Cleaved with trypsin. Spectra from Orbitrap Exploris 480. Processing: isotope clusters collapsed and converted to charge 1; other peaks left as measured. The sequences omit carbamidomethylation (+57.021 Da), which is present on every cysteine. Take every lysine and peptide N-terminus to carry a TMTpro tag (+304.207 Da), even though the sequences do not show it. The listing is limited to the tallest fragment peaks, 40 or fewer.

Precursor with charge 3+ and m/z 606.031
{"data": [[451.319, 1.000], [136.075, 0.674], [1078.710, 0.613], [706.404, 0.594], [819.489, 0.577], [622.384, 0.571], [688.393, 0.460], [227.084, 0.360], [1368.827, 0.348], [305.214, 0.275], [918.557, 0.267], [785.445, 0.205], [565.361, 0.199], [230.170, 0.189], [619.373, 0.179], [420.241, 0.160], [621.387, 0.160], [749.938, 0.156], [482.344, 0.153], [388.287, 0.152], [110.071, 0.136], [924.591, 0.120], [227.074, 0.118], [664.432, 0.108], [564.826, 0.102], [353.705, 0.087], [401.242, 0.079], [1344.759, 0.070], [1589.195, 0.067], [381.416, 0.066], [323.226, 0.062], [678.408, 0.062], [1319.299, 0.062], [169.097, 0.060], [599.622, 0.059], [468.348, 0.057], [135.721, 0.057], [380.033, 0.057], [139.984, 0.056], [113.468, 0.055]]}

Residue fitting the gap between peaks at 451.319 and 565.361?
The gap amounts to 114.042; the matching residue is asparagine (N) at residue mass 114.043.

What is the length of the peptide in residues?
Number of residues: 11.

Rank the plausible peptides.
SLNSLVLYGNK
Chance of being right: 0.99

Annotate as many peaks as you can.
ion	m/z
y1	451.319
y2	565.361
y3	622.384
y4	785.445
b3	619.373
b4	706.404
b5	819.489
b6	918.557
b4-H2O	688.393
a4	678.408
Y immonium	136.075
tag ion	305.214

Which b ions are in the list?
b3, b4, b5 and b6.

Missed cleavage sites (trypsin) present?
No site was missed.

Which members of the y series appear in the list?
y1, y2, y3 and y4.